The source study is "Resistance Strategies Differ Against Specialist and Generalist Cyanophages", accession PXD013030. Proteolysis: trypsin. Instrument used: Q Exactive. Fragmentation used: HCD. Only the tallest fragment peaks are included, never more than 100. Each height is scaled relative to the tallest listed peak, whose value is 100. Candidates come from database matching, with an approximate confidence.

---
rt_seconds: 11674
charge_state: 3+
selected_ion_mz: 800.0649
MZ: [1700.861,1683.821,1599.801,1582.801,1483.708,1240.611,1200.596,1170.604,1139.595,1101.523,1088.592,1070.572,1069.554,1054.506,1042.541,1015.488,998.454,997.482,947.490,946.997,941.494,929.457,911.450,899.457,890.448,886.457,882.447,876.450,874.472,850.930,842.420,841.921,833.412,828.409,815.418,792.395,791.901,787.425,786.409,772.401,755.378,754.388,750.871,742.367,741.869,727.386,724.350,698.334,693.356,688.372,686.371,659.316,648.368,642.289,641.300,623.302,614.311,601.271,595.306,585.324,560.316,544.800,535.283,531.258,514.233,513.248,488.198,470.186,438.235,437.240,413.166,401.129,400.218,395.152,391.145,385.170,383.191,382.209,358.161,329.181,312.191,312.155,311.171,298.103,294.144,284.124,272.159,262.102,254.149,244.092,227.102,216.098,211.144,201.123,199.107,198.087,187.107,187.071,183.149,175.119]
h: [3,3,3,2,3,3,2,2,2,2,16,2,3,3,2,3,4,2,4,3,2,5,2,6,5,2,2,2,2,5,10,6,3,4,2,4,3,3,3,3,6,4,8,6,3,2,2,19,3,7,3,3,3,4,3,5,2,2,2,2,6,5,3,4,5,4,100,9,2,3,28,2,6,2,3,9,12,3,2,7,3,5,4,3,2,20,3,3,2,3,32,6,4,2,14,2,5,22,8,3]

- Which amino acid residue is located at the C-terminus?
  Glycine, written G.

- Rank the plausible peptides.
  QSLAMQLNEKLEDVTPLPEGEG (99%)

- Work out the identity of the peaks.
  {"183.149": "internal PL-CO", "187.071": "y(2)-H2O", "198.087": "b(2)-H2O", "199.107": "internal TP", "201.123": "internal SL", "211.144": "internal PL", "216.098": "b(2)", "227.102": "internal PE", "244.092": "y(3)-H2O", "254.149": "internal SLA-H2O", "262.102": "y(3)", "272.159": "internal SLA", "284.124": "internal PEG", "311.171": "b(3)-H2O", "312.155": "b(3)-NH3", "312.191": "internal TPL", "329.181": "b(3)", "358.161": "internal LED", "382.209": "b(4)-H2O", "383.191": "b(4)-NH3", "391.145": "y(4)", "400.218": "b(4)", "413.166": "internal PEGE", "437.240": "internal PLPE", "470.186": "y(5)-H2O", "488.198": "y(5)", "513.248": "b(5)-H2O", "514.233": "b(5)-NH3", "531.258": "b(5)", "623.302": "internal PLPEGE", "641.300": "b(6)-H2O", "642.289": "b(6)-NH3", "659.316": "b(6)", "693.356": "b(12)++", "698.334": "y(7)", "741.869": "b(13)-H2O++", "742.367": "b(13)-H2O++ iso1", "750.871": "b(13)++", "754.388": "b(7)-H2O", "755.378": "b(7)-NH3", "772.401": "b(7)", "841.921": "b(15)-H2O++", "842.420": "b(15)-NH3++", "850.930": "b(15)++", "890.448": "b(16)-H2O++", "899.457": "b(16)++", "946.997": "b(17)-H2O++", "947.490": "b(17)-NH3++", "997.482": "b(9)-H2O", "998.454": "b(9)-NH3", "1015.488": "b(9)", "1483.708": "b(13)-NH3", "1599.801": "b(14)", "1683.821": "b(15)-NH3", "1700.861": "b(15)"}

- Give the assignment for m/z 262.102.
  The m/z 262.102 peak is y(3), meaning the last 3 residues (GEG), charge 1+.

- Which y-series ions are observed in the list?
  y3, y4, y5 and y7.

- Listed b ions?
  b2, b3, b4, b5, b6, b7, b9, b12, b13, b14, b15 and b16.

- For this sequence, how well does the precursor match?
  Against the calculated m/z of 800.0651, the error is -0.2 ppm.